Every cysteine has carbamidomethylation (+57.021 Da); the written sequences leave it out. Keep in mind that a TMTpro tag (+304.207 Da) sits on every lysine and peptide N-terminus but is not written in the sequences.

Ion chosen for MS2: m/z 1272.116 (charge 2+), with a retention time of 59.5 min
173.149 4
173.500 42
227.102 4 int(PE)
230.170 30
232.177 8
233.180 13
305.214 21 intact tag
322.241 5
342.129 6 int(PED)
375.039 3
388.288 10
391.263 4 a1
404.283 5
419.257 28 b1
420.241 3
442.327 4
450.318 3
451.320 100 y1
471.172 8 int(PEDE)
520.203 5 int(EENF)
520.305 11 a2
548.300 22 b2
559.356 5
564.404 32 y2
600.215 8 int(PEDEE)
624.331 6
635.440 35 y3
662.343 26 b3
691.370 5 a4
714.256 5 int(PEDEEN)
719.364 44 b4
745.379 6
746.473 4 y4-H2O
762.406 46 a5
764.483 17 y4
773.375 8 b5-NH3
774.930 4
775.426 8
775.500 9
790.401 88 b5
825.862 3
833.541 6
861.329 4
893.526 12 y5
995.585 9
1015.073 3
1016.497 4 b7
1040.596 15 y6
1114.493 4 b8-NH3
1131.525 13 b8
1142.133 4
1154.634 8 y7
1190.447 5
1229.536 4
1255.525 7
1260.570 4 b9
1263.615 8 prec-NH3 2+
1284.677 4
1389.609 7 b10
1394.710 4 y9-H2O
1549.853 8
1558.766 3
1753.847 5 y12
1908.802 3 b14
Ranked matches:
1. NENGAPEDEENFEEAIK	90%
Mods: only the fixed ones; Elemental formula: C96[13C]14H169N23[15N]4O41; Cleavages seen: 15 of 16; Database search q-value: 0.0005; Order taken from the database: P6-E7

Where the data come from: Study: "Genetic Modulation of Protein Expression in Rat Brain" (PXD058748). Source species: Rattus norvegicus. The sample: material: whole brain. For digestion, trypsin was used. The mass spectrometer used was Orbitrap Fusion, with HCD as the fragmentation method.